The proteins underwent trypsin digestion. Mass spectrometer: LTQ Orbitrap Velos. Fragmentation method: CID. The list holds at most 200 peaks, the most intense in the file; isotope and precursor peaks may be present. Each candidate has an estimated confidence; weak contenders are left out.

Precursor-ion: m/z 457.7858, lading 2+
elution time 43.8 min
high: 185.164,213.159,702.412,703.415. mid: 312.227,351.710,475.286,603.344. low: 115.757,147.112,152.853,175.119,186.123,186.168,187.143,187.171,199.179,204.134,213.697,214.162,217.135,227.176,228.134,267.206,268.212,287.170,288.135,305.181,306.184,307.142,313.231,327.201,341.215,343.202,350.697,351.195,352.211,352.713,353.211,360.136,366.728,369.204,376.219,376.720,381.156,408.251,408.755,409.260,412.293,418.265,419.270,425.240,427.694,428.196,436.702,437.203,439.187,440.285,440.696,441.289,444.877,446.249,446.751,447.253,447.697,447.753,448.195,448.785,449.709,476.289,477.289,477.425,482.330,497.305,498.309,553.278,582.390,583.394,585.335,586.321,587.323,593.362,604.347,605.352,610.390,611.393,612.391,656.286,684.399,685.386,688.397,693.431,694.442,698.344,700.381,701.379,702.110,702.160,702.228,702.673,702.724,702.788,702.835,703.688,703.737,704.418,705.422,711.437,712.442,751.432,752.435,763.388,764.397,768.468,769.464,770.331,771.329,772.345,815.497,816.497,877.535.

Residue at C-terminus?
K (lysine).

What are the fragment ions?
ion	m/z
y1	147.112
y2	204.134
y3	305.181
y4	418.265
y5	475.286
y6	603.344
y7	702.412
y7++	351.710
y8	815.497
y8++	408.251
b2	213.159
b3	312.227
b4	440.285
b5	497.305
b6	610.390
b7	711.437
y2-H2O	186.123
y3-H2O	287.170
y6-H2O	585.335
y6-NH3	586.321
y7-H2O	684.399
y7-NH3	685.386
b6-NH3	593.362
b7-H2O	693.431
b8-NH3	751.432
a2	185.164
a4	412.293
precursor-H2O++	448.785
internal-VQ	228.134
internal-IVQ	341.215
a2 13C	186.168
a2 13C2	187.171
b2 13C	214.162
y3 13C	306.184
b3 13C	313.231
y7++ 13C	352.211
y7++ 13C2	352.713
y7++ 13C3	353.211
y8++ 13C	408.755
y8++ 13C2	409.260
y4 13C	419.270
b4 13C	441.289
y5 13C	476.289
y5 13C2	477.289
b5 13C	498.309
y6-NH3 13C	587.323
y6 13C	604.347
y6 13C2	605.352
b6 13C	611.393
b6 13C2	612.391
b7 13C	712.442
b8-NH3 13C	752.435
y8 13C	816.497

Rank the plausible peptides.
VIVQGITGK
P(correct): 99%

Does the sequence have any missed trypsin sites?
None.

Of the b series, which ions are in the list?
b2, b3, b4, b5, b6 and b7.